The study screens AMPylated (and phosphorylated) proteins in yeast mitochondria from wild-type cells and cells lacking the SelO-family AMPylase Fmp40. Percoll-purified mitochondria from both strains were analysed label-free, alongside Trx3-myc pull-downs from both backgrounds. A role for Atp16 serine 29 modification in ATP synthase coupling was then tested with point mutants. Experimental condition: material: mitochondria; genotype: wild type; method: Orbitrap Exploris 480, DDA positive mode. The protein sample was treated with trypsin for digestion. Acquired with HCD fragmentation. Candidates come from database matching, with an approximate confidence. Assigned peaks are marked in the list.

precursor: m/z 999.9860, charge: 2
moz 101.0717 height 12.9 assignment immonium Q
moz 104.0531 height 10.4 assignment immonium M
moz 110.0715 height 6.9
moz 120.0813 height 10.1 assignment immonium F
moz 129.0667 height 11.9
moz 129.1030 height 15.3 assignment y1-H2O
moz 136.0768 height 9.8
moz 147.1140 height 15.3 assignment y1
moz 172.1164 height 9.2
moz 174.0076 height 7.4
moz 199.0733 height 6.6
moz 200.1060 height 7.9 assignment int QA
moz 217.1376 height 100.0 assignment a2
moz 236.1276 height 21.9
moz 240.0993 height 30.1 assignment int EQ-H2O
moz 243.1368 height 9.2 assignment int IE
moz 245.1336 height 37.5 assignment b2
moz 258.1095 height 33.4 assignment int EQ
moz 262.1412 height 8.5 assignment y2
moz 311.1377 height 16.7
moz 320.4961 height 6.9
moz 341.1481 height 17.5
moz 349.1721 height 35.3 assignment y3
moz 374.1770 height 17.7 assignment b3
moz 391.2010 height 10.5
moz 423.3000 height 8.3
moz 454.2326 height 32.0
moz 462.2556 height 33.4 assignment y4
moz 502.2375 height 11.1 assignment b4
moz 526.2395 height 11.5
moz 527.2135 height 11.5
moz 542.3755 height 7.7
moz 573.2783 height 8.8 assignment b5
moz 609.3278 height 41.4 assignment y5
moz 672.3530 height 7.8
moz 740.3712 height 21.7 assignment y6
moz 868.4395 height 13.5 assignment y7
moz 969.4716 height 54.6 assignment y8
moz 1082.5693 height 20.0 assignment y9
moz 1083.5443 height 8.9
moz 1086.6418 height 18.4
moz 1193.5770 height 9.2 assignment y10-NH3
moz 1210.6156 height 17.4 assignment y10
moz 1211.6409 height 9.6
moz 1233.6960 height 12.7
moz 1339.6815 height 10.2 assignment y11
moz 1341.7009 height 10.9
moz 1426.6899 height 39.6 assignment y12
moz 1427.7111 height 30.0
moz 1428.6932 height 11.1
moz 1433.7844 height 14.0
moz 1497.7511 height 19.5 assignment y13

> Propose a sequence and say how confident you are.
MIEQASEQITQMFLSDK
Confidence: confident, 99%
Could also be: none in contention